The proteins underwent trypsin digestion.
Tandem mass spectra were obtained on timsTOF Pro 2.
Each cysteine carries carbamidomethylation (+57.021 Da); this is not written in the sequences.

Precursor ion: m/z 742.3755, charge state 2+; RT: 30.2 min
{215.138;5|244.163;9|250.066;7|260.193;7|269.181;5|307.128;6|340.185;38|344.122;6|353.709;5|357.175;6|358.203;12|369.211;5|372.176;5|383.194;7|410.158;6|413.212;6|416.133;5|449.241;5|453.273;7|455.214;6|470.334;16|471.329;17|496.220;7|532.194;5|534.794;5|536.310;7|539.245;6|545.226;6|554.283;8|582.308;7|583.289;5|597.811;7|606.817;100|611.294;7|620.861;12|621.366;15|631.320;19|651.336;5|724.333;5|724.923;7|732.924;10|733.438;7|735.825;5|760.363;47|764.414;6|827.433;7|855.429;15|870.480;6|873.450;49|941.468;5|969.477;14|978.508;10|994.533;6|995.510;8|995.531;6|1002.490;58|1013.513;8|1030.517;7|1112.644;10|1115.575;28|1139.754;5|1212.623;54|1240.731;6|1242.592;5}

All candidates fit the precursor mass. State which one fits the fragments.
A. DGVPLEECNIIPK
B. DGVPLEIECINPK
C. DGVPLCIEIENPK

The answer is B, DGVPLEIECINPK. How many b and y ions match? 8 for A, 10 for B and 6 for C.

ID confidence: very strong
Ion assignments: 244.16: y2 | 358.20: y3 | 631.32: y5 | 760.36: y6 | 873.45: y7 | 1002.49: y8 | 1115.58: y9 | 1212.62: y10 | 606.82: y10++ | 611.29: b6 | 372.18: y6-NH3++ | 855.43: y7-H2O | 597.81: y10-H2O++ | 340.19: int. PLE | 582.31: int. PLEIE